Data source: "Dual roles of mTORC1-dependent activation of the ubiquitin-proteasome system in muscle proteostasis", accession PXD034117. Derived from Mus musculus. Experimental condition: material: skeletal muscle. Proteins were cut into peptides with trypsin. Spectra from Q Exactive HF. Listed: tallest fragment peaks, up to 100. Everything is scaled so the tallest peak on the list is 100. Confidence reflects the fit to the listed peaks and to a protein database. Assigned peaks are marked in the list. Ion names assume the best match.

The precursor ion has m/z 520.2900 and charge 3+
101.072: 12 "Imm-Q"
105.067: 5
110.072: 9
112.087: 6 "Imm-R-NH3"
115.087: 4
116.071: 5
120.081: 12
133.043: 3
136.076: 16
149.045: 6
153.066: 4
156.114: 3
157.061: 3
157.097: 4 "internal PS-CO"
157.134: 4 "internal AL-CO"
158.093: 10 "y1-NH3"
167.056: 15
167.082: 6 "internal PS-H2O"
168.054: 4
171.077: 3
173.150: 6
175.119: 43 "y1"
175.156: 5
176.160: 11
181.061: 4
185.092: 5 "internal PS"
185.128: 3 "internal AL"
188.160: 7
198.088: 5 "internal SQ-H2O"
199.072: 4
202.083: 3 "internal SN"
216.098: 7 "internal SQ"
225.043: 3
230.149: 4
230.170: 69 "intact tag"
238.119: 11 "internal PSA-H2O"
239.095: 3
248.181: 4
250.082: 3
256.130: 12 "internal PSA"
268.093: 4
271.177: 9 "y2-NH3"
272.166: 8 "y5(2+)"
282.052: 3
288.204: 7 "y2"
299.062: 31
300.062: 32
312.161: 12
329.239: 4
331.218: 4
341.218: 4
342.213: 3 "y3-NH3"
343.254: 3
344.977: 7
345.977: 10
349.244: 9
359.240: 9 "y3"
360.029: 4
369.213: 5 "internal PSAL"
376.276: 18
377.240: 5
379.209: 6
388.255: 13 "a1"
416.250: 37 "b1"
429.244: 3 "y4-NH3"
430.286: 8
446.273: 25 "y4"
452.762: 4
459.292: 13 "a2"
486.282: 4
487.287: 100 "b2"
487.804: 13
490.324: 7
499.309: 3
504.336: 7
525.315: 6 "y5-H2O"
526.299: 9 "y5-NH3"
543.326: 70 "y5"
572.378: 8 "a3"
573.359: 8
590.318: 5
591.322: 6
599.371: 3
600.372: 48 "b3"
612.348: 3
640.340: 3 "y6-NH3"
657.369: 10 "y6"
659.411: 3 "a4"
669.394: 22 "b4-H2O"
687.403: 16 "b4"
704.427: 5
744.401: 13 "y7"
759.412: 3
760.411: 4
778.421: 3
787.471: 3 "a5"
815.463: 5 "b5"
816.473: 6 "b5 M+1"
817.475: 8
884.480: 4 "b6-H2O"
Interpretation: [TMT6plex]-WALSQSNPSALR, probability 99%
Monoisotopic mass: 1557.8466 Da
Precursor error: +1.0 ppm
Backbone bonds with an ion: 11 of 11
From protein: Transitional endoplasmic reticulum ATPase (Vcp, Q01853)
Measured neutral mass: 1557.848 Da
Stretches of unproven order: none